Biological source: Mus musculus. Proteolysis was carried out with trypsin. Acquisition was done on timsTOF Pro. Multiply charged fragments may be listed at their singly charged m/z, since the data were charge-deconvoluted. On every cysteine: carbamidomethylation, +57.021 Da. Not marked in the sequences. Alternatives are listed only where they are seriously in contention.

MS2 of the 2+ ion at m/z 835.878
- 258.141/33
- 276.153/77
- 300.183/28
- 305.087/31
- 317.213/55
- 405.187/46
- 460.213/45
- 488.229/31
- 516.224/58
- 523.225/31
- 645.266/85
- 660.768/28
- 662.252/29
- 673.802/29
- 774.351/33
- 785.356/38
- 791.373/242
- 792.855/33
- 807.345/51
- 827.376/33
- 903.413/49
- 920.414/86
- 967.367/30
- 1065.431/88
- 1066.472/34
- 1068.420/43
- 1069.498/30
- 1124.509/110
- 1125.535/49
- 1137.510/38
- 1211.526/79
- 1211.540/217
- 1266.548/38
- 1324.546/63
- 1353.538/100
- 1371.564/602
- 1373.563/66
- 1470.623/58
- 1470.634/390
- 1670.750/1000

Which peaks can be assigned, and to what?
{"y2-H2O": 258.14, "y2": 276.15, "internal CSG": 305.09, "y3": 405.19, "b4": 460.21, "y4-H2O": 516.22, "y5-H2O": 645.27, "y6-NH3": 774.35, "y6": 791.37, "prec-NH3++": 827.38, "y7": 920.41, "y9": 1124.51, "b10": 1137.51, "y10": 1211.54, "b11": 1266.55, "y11-H2O": 1353.54, "y11": 1371.56, "y12": 1470.63, "prec": 1670.75}

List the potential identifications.
SLVCSGFEKEEEEK
Posterior probability: 99%